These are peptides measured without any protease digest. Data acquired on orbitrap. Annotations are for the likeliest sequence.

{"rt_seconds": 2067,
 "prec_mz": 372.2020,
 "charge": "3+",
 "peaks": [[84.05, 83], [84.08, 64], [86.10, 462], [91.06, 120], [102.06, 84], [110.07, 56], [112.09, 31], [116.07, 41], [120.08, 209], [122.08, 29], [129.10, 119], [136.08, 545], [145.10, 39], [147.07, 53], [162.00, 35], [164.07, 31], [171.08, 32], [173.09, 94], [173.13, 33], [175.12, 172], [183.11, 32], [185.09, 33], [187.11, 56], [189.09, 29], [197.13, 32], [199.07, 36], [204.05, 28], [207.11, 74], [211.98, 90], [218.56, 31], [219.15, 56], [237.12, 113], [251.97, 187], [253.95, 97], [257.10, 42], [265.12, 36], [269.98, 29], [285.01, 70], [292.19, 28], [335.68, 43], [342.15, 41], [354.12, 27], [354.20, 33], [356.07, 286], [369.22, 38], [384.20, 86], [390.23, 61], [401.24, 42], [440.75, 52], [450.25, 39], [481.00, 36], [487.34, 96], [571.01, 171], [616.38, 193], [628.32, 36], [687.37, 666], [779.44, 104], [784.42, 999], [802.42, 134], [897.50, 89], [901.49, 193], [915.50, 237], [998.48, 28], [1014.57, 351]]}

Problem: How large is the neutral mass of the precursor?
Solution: Evaluating 3 × (m/z − 1.00728) gives 1113.584 Da.

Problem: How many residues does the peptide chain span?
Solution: Residue count: 9.

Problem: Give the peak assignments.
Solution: 487.34 (y4), 616.38 (y5 +E), 779.44 (y6 +Y), 390.23 (y6(2+)), 440.75 (y7(2+) +T), 129.10 (y1-H2O), 207.11 (a2), 84.05 (imm E-H2O), 84.08 (imm K-NH3), 86.10 (imm L/I), 102.06 (imm E), 112.09 (imm R-NH3), 136.08 (imm Y)

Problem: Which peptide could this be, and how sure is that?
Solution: YATYEAIRK
Conf.: 0.99